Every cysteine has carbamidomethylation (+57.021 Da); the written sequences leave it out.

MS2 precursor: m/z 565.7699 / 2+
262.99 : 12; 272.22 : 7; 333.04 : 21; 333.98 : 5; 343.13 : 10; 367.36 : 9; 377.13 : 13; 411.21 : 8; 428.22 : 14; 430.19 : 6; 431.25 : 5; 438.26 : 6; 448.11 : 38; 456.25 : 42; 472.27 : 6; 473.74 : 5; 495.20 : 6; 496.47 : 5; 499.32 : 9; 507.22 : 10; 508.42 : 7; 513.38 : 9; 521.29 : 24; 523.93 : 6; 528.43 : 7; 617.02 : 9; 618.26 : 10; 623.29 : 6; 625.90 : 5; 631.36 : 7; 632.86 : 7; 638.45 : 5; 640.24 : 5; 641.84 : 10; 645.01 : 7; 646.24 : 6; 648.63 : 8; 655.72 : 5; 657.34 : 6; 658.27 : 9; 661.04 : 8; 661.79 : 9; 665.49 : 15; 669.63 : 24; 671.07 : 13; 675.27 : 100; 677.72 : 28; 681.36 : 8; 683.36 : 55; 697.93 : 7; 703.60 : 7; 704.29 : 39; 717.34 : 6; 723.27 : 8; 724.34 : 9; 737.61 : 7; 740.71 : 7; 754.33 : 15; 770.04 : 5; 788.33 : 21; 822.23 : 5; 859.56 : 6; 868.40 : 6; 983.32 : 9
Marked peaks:
262.99,y2
377.13,y3
448.11,y4
618.26,y6
675.27,y7
788.33,y8
272.22,b3
343.13,b4
456.25,b5
513.38,b6
683.36,b8
754.33,b9
868.40,b10
983.32,b11
430.19,y4-H2O
657.34,y7-H2O
658.27,y7-NH3
438.26,b5-H2O
495.20,b6-H2O
428.22,a5
Top hit: AAEALGGIANDE (0.99)
Chemical formula: C46H75N13O20
Calculated mass: 1129.5251 Da
Explained intensity: 49%
Source protein: Deoxyhypusine hydroxylase (lia1, Q9P6K9)
Species: Schizosaccharomyces pombe
Measured neutral mass: 1129.525 Da
Order not shown by the fragments: A1-E3, G7-I8

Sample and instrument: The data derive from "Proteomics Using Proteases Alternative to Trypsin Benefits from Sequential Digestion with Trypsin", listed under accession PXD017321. The sample was prepared from Schizosaccharomyces pombe OY26. The study compares proteases alternative to trypsin (elastase, AspN, GluC, chymotrypsin, proteinase K), alone or in sequential digestion with trypsin, for protein identification and sequence coverage in fission yeast whole cell lysates. The runs deposited here are replicate digests of one lysate with AspN or GluC. Sample conditions: strain: oy26; material: whole cell lysate; extract: in-gel digest with GluC. The digestion used Glu-C. Acquisition details: instrument LTQ Orbitrap Elite, fragmentation CID. Low-resolution MS/MS; allow 0.5 m/z on fragment masses.